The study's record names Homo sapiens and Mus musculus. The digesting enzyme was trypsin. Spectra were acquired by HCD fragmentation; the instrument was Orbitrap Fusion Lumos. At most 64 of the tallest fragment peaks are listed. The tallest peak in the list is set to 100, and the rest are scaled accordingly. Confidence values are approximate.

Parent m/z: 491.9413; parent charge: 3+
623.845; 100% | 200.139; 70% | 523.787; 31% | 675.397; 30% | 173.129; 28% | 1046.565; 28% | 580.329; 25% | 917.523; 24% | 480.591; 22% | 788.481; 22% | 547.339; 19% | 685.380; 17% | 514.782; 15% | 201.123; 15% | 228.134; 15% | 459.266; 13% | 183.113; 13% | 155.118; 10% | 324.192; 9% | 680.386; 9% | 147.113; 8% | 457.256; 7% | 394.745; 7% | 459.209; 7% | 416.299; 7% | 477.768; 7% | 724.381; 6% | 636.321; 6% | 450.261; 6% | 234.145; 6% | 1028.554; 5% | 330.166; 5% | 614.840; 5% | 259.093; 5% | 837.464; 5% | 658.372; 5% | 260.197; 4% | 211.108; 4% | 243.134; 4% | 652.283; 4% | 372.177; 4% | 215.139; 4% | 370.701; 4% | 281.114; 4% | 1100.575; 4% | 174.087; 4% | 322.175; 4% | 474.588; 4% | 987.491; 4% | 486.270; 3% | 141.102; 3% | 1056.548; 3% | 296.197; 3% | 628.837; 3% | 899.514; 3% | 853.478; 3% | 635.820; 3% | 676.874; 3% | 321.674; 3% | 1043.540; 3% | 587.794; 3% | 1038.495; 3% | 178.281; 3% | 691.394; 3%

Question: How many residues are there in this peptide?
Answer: Its length is 12 residues.

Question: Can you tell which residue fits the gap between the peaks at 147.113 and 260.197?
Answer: The step is 113.084; leucine or isoleucine (L/I) has residue mass 113.084 and matches it.

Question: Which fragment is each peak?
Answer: [(147.113, "y1"), (173.129, "internal LS-CO"), (183.113, "internal LS-H2O"), (200.139, "a2"), (201.123, "internal LS"), (211.108, "b2-NH3"), (215.139, "internal LE-CO"), (228.134, "b2"), (243.134, "internal LE"), (259.093, "internal EE"), (260.197, "y2"), (330.166, "internal SLE"), (372.177, "internal LEE"), (394.745, "y6++"), (416.299, "y3"), (450.261, "y7-H2O++"), (459.209, "internal SLEE"), (459.266, "y7++"), (486.270, "p-NH3+++"), (514.782, "y8-H2O++"), (523.787, "y8++"), (547.339, "y4"), (580.329, "y9++"), (614.840, "y10-H2O++"), (623.845, "y10++"), (658.372, "y5-NH3"), (675.397, "y5"), (680.386, "y11++"), (788.481, "y6"), (899.514, "y7-H2O"), (917.523, "y7"), (1028.554, "y8-H2O"), (1046.565, "y8")]

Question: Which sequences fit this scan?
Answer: NLSLEELQMRLK (99%)